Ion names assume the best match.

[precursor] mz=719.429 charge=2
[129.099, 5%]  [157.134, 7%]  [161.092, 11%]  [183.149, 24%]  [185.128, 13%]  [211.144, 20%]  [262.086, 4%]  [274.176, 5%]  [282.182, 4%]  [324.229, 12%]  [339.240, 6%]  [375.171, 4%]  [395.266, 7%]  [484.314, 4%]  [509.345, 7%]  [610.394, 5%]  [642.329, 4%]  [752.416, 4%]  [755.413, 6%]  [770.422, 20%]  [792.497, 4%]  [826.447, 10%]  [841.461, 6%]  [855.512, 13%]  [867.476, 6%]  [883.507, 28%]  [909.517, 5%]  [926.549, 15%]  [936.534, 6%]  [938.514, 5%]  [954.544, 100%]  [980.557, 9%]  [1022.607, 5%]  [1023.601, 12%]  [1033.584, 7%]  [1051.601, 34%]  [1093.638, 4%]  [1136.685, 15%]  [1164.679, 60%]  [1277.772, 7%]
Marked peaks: 161.092 = y2 +AA, 274.176 = y3 +L, 484.314 = y5 +PI, 339.240 = b3 +KPI, 509.345 = b5 +GL, 610.394 = b6 +T, 770.422 = b7 +C[Carbamidomethyl], 883.507 = b8 +I, 954.544 = b9 +A, 1051.601 = b10 +P, 1164.679 = b11 +I, 1277.772 = b12 +L, 752.416 = b7-H2O, 936.534 = b9-H2O, 1033.584 = b10-H2O, 855.512 = a8, 926.549 = a9, 1023.601 = a10, 1136.685 = a11, 157.134 = internal-IA-CO, 183.149 = internal-PI-CO, 185.128 = internal-IA, 211.144 = internal-PI, 262.086 = internal-TC[Carbamidomethyl], 282.182 = internal-IAP, 324.229 = internal-PIL, 375.171 = internal-LTC[Carbamidomethyl], 395.266 = internal-IAPI, 642.329 = internal-PIGLTC[Carbamidomethyl]
Top candidate: KPIGLTC[Carbamidomethyl]IAPILAA
Confidence: high, 99%
Runners-up: none in contention
Modified residues: carbamidomethylation on C7; Calculated mass: 1436.8425 Da; Matched intensity: 87%; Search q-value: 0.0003; Protein match: DJ-1/PfpI domain-containing protein (g.25156, A0A1B6FG62); Measured neutral mass: 1436.843 Da; Peptide ends: one end was not made by the enzyme

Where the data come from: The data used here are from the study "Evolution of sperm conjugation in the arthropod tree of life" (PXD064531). Sample conditions: organism: Cuerna striata; material: spermatostyles (pooled from several males); extract: SDS-PAGE gel slice, in-gel tryptic digest; fraction: gel slice 4. The protease used was trypsin. Source instrument: Orbitrap Fusion Lumos.